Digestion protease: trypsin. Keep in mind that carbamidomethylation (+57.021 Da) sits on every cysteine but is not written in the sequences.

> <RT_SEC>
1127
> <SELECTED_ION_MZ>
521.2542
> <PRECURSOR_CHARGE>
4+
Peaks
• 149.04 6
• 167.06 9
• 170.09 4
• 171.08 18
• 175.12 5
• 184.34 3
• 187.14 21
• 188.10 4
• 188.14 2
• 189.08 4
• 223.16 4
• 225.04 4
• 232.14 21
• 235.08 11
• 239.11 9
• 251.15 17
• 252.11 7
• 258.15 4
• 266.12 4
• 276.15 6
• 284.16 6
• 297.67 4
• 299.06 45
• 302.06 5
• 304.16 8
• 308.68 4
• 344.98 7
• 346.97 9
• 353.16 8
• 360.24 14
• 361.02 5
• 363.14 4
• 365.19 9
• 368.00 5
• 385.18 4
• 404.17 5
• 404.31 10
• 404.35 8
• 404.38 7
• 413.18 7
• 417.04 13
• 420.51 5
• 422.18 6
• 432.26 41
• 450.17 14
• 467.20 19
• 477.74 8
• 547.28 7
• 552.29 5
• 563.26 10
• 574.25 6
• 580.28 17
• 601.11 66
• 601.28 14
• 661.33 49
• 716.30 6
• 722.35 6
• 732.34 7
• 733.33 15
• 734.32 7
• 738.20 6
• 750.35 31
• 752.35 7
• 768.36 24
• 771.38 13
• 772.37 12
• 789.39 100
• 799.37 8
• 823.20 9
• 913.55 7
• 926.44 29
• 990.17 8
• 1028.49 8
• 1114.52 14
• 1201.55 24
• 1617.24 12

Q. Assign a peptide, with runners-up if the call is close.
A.
#1 NTNHLSTISSTHQNDREK - 99%

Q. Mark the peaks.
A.
188.10 → a2
223.16 → internal HL-CO
239.11 → internal TH
251.15 → internal HL
252.11 → internal NH
258.15 → y2-H2O
266.12 → internal HQ
276.15 → y2
353.16 → internal TNH
365.19 → internal NHL
413.18 → internal SSTH
432.26 → y3
450.17 → b4-NH3
467.20 → b4
547.28 → y4
552.29 → a5
563.26 → b5-NH3
580.28 → b5
601.28 → y10²⁺
661.33 → y5
750.35 → b7-H2O
768.36 → b7
771.38 → y6-H2O
772.37 → y6-NH3
789.39 → y6
926.44 → y7
1114.52 → y9
1201.55 → y10